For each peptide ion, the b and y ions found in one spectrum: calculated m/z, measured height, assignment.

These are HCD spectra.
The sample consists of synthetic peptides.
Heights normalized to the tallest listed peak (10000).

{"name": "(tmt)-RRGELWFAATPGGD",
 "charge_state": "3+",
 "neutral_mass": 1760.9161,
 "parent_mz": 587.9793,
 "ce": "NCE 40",
 "mz": [134.045,191.066,248.088,271.690,300.201,345.140,364.722,386.271,421.264,446.188,514.304,542.372,587.838,623.356,658.875,709.399,786.436,841.521,1027.600],
 "abundance": [3601,2000,1600,200,200,9902,1200,400,800,400,2300,200,10000,8101,5298,900,300,200,200],
 "assignment": ["y(1)","y(2)","y(3)","b(2)++","b(3)++","y(4)","b(4)++","b(1)","b(5)++","y(5)","b(6)++","b(2)","b(7)++","b(8)++","b(9)++","b(10)++","b(12)++","b(5)","b(6)"]}

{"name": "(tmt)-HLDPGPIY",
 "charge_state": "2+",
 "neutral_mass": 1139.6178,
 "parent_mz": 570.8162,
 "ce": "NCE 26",
 "mz": [182.081,295.165,346.700,367.229,375.211,392.218,423.737,449.239,480.279,546.292,595.340,661.319,692.393,749.414,959.551],
 "abundance": [400,200,200,300,3701,2400,7598,700,6099,9600,10000,200,400,8398,900],
 "assignment": ["y(1)","y(2)","b(4)++","b(1)","b(5)++","y(3)","b(6)++","y(4)","b(7)++","y(5)","b(3)","y(6)","b(4)","b(5)","b(7)"]}

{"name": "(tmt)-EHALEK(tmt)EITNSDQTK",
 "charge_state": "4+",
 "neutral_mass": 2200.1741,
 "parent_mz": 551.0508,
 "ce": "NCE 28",
 "mz": [248.639,284.158,340.700,389.569,405.221,432.583,470.278,496.272,503.961,545.631,567.309,578.278,583.850,609.328,648.372,692.321,696.880,704.914,761.402,793.369,817.944],
 "abundance": [2307,3076,1538,3076,1538,10000,3845,2307,1538,769,1538,769,769,1538,1538,1538,1538,769,2307,3076,1538],
 "assignment": ["b(2)++","b(3)++","b(4)++","b(6)+++","b(5)++","b(7)+++","b(8)+++","b(2)","b(9)+++","y(12)+++","b(3)","y(5)","b(6)++","b(12)+++","b(7)++","y(6)","y(10)++","b(8)++","y(11)++","y(7)","y(12)++"]}

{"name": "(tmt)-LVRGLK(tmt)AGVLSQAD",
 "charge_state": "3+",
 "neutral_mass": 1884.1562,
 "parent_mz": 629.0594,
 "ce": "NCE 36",
 "mz": [134.045,205.082,299.716,333.140,343.254,420.173,563.397,598.916,627.427,655.445,676.961,733.503,771.962,777.019,841.048],
 "abundance": [3334,4618,1026,513,769,513,1026,769,2052,1026,6925,7952,1026,10000,4618],
 "assignment": ["y(1)","y(2)","b(3)++","y(3)","b(1)","y(4)","b(6)++","b(7)++","b(8)++","b(4)","b(9)++","b(10)++","y(13)++","b(11)++","b(12)++"]}

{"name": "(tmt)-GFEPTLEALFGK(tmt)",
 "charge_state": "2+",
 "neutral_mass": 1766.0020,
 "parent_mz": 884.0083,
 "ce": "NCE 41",
 "mz": [287.192,376.276,433.297,434.260,563.303,580.366,660.355,693.450,761.403,764.487,874.487,893.529,1003.530,1006.613,1074.567,1107.661,1187.651,1204.714,1333.756,1334.719,1391.741],
 "abundance": [5400,2700,5498,5801,10000,5098,1100,2200,2500,2500,1600,1100,3301,600,2300,300,900,1400,100,300,100],
 "assignment": ["b(1)","y(1)","y(2)","b(2)","b(3)","y(3)","b(4)","y(4)","b(5)","y(5)","b(6)","y(6)","b(7)","y(7)","b(8)","y(8)","b(9)","y(9)","y(10)","b(10)","b(11)"]}

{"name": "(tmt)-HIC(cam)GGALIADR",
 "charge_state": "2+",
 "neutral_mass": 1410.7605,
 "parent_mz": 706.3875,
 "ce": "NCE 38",
 "mz": [175.119,361.183,367.229,377.697,413.216,469.758,480.313,640.344,754.387,772.431,825.424,932.462,938.508,1045.546,1051.592,1237.656],
 "abundance": [10000,800,6899,1200,2300,1200,2300,900,800,1300,3301,4800,2800,3899,1300,1899],
 "assignment": ["y(1)","y(3)","b(1)","b(5)++","b(6)++","b(7)++","b(2)","b(3)","b(5)","y(8)","b(6)","y(9)","b(7)","y(10)","b(8)","b(10)"]}

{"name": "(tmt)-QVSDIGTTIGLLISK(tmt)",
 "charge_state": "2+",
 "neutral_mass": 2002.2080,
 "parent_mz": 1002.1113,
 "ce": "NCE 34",
 "mz": [358.229,376.276,457.297,463.308,544.329,576.392,659.356,689.476,772.440,802.560,829.462,859.581,930.509,972.665,1031.557,1073.713,1144.641,1174.761,1201.663,1231.782,1314.747,1344.866,1427.831,1540.915,1546.925,1645.994],
 "abundance": [5400,5098,3799,6699,1500,3601,10000,2400,3601,700,1300,4299,1500,1300,1700,900,1600,300,900,2500,900,1801,1000,600,1000,700],
 "assignment": ["b(1)","y(1)","b(2)","y(2)","b(3)","y(3)","b(4)","y(4)","b(5)","y(5)","b(6)","y(6)","b(7)","y(7)","b(8)","y(8)","b(9)","y(9)","b(10)","y(10)","b(11)","y(11)","b(12)","b(13)","y(13)","y(14)"]}

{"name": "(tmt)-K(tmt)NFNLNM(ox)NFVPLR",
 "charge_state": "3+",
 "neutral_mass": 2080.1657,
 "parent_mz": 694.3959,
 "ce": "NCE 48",
 "mz": [175.119,193.132,288.203,294.218,351.239,385.256,424.773,481.795,484.324,538.337,587.428,595.358,631.393,701.471,745.436,848.539,962.582],
 "abundance": [10000,100,900,1400,3201,5601,2500,8398,1400,2200,1100,3201,900,700,1400,200,800],
 "assignment": ["y(1)","y(3)++","y(2)","b(1)++","b(2)++","y(3)","b(3)++","b(4)++","y(4)","b(5)++","b(1)","b(6)++","y(5)","b(2)","y(6)","b(3)","b(4)"]}

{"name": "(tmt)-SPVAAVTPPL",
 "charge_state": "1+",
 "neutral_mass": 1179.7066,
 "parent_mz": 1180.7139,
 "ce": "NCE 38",
 "mz": [229.155,317.202,326.207,414.255,427.255,513.323,584.361,655.398,754.466,855.514],
 "abundance": [2600,4199,2600,200,100,3000,7202,10000,4199,1400],
 "assignment": ["y(2)","b(1)","y(3)","b(2)","y(4)","b(3)","b(4)","b(5)","b(6)","b(7)"]}

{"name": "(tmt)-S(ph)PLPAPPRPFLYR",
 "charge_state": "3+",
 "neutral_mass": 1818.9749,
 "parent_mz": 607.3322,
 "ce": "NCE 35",
 "mz": [175.119,397.169,523.301,558.819,607.346,663.888,695.388,712.414,741.907],
 "abundance": [1100,1400,800,100,10000,100,700,2900,100],
 "assignment": ["y(1)","b(1)","y(8)++","y(9)++","y(10)++","y(11)++","y(5)","y(12)++","b(11)++"]}